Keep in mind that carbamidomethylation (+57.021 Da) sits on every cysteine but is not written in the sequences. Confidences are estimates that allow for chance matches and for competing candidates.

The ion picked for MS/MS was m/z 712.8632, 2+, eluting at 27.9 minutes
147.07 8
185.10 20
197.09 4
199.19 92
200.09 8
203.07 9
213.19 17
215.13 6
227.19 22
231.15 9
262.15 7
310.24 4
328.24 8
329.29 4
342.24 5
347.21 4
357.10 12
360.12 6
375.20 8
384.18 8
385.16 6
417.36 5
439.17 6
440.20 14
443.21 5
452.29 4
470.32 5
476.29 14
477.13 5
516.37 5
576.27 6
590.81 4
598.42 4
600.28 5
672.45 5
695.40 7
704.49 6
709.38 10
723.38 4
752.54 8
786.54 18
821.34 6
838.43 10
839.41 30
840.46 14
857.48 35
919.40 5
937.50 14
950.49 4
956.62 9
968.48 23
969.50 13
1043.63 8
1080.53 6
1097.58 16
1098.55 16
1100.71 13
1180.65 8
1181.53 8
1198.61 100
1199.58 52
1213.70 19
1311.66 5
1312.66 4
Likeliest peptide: IITEESFETLDK
Confidence: 99%
Not ruled out: none
Mods: none
Molecular formula: C63H101N13O24
Share of listed intensity explained: 57%
Cleavages seen: 10 of 11
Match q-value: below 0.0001
Taxon: Nitrosopumilus maritimus
Observed mass: 1423.712 Da
Order taken from the database: F7-E8
Fragment annotation:
147.07 8 y1
185.10 20 ?
197.09 4 ?
199.19 92 a2
200.09 8 ?
203.07 9 ?
213.19 17 ?
215.13 6 ?
227.19 22 b2
231.15 9 ?
262.15 7 y2
310.24 4 b3-H2O
328.24 8 b3
329.29 4 ?
342.24 5 ?
347.21 4 ?
357.10 12 ?
360.12 6 ?
375.20 8 y3
384.18 8 ?
385.16 6 ?
417.36 5 ?
439.17 6 b4-H2O
440.20 14 ?
443.21 5 ?
452.29 4 ?
470.32 5 ?
476.29 14 y4
477.13 5 y4 isotope
516.37 5 ?
576.27 6 ?
590.81 4 y10-H2O 2+
598.42 4 ?
600.28 5 ?
672.45 5 ?
695.40 7 ?
704.49 6 ?
709.38 10 ?
723.38 4 ?
752.54 8 y6
786.54 18 ?
821.34 6 y7-H2O
838.43 10 ?
839.41 30 y7
840.46 14 y7 isotope
857.48 35 ?
919.40 5 ?
937.50 14 ?
950.49 4 y8-H2O
956.62 9 ?
968.48 23 y8
969.50 13 y8 isotope
1043.63 8 ?
1080.53 6 y9-NH3
1097.58 16 y9
1098.55 16 ?
1100.71 13 ?
1180.65 8 y10-H2O
1181.53 8 ?
1198.61 100 y10
1199.58 52 y10 isotope
1213.70 19 ?
1311.66 5 y11
1312.66 4 y11 isotope

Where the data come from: The biological source of the sample is Nitrosopumilus maritimus SCM1. Sample conditions: strain: SCM1; material: whole cells; medium: trace metal clean medium with 1 mM ammonia. Peptides were produced with trypsin as the protease. MS/MS acquired on Orbitrap Fusion. Expect fragment mass errors of up to 0.5 m/z.